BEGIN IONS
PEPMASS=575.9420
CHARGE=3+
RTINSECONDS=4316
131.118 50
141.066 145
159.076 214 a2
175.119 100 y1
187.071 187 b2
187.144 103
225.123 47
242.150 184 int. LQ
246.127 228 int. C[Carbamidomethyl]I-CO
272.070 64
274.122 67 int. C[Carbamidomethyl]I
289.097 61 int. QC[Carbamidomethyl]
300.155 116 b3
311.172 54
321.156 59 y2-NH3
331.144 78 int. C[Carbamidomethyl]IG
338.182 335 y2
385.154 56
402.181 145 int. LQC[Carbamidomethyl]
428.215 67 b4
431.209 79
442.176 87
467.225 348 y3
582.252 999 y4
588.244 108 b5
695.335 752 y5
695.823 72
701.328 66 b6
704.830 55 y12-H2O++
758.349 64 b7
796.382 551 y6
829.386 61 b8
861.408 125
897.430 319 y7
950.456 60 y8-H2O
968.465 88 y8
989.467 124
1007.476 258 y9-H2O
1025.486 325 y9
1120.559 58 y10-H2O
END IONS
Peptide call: GELQC[Carbamidomethyl]IGATTLDEYR
Posterior probability: 0.99
Chemical formula: C72H116N20O27S | Calculated mass: 1724.8039 Da | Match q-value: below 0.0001 | Measured neutral mass: 1724.804 Da | Stretches of unproven order: G1-E2

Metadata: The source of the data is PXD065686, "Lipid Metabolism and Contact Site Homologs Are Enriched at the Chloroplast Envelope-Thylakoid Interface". Origin (species): Lathyrus oleraceus. Recorded for this sample: material: chloroplast membrane fraction; extract: sucrose gradient membrane fraction, in-gel tryptic digest. The digesting enzyme was trypsin. Measurements were performed with Orbitrap Eclipse as the instrument.